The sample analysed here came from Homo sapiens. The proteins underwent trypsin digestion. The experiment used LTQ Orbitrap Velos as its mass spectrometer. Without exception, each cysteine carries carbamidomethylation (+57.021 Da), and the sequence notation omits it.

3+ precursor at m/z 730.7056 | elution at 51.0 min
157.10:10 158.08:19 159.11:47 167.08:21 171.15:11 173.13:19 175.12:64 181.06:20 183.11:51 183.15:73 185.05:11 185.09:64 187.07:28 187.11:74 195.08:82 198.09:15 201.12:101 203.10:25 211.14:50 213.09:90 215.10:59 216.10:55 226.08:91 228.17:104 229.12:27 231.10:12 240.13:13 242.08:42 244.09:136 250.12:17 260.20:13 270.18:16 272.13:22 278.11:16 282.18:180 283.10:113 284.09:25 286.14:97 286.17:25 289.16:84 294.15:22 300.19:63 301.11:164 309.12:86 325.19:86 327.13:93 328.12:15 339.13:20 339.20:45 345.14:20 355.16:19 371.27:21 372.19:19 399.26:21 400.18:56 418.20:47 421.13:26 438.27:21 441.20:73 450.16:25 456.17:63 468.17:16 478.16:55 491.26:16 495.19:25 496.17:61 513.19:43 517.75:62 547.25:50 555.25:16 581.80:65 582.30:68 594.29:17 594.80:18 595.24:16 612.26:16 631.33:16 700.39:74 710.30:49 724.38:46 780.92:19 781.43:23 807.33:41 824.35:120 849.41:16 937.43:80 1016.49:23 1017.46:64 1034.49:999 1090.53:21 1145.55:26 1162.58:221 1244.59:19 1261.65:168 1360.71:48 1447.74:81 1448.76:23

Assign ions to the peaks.
157.10: GV internal | 159.11: SV-CO internal | 173.13: LS-CO internal | 175.12: y1 | 183.11: LS-H2O internal | 183.15: PL-CO internal | 187.07: EG internal | 187.11: SV internal | 198.09: TN-H2O internal | 201.12: LS internal | 203.10: a2 | 211.14: PL internal | 213.09: b2-H2O | 216.10: TN internal | 226.08: NE-H2O internal | 228.17: VK internal | 231.10: b2 | 244.09: NE internal | 250.12: NY-CO internal | 270.18: GVL internal | 272.13: y2-NH3 | 278.11: NY internal | 282.18: VLS-H2O internal | 283.10: NEG-H2O internal | 286.14: EGV internal | 289.16: y2 | 300.19: VLS internal | 301.11: NEG internal | 325.19: PLN internal | 327.13: b3-H2O | 328.12: b3-NH3 | 345.14: b3 | 399.26: VLSV internal | 400.18: NEGV internal | 418.20: y3 | 456.17: b4-H2O | 513.19: b5-H2O | 517.75: y8(2+) | 547.25: y4 | 581.80: y9(2+) | 582.30: y9(2+) isotope | 612.26: b6-H2O | 631.33: y10(2+) | 710.30: y5 | 724.38: y12(2+) | 780.92: y13(2+) | 807.33: y6-NH3 | 824.35: y6 | 937.43: y7 | 1016.49: y8-H2O | 1017.46: y8-NH3 | 1034.49: y8 | 1145.55: y9-NH3 | 1162.58: y9 | 1261.65: y10 | 1360.71: y11 | 1447.74: y12

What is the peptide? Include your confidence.
* ETNEGVLSVVKPLNYEENR | firm

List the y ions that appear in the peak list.
y1, y2, y3, y4, y5, y6, y7, y8, y9, y10, y11, y12 and y13.

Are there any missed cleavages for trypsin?
Missed sites: 0.